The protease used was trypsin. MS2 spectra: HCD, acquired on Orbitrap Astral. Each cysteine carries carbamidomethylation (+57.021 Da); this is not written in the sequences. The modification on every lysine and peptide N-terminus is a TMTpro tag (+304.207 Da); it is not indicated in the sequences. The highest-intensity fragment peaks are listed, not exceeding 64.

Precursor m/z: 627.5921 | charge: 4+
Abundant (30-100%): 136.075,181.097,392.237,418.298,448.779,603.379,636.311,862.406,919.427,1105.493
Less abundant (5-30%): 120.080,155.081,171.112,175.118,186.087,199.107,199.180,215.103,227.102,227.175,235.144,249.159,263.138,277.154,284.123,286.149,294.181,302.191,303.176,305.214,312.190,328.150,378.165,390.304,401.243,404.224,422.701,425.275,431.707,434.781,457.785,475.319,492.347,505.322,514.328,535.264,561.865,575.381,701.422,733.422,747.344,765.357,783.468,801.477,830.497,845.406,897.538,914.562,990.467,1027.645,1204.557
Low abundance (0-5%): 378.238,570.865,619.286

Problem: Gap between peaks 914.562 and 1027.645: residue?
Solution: The two peaks differ by 113.083; this matches leucine or isoleucine (L/I), residue mass 113.084.

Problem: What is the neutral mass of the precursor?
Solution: Computed: 2506.339 Da. Method: (m/z − 1.00728) × 4.

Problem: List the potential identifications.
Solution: IGQPTLLLYVDAGPETMTQR
P(correct): 99%
Competing matches: -

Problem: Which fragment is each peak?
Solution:
175.118	y1
303.176	y2
404.224	y3
535.264	y4
636.311	y5
765.357	y6
862.406	y7
431.707	y7²⁺
919.427	y8
990.467	y9
1105.493	y10
1204.557	y11
418.298	b1
475.319	b2
603.379	b3
801.477	b5
914.562	b6
1027.645	b7
286.149	y2-NH3
619.286	y5-NH3
747.344	y6-H2O
422.701	y7-H2O²⁺
783.468	b5-H2O
897.538	b6-NH3
390.304	a1
575.381	a3
155.081	int GP
171.112	int PT-CO
181.097	int PT-H2O
186.087	int GQ
199.107	int PT
199.180	int LL-CO
215.103	int VD
227.102	int PE
227.175	int LL
235.144	int YV-CO
249.159	int LY-CO
263.138	int YV
277.154	int LY
284.123	int GPE
294.181	int PTL-H2O
312.190	int PTL
328.150	int PET
378.165	int YVD
425.275	int PTLL
701.422	int PTLLLY
136.075	Y immonium
305.214	whole tag

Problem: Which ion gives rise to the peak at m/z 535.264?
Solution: What appears at m/z 535.264 is y4, namely the last 4 residues (MTQR), charge 1+.

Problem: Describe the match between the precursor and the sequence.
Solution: The error is -1.3 ppm, given a calculated m/z of 627.5929.

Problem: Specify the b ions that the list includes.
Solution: b1, b2, b3, b5, b6 and b7.

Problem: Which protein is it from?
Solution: Adenylate kinase isoenzyme 1 (AK1, P00568), residues 109 to 128.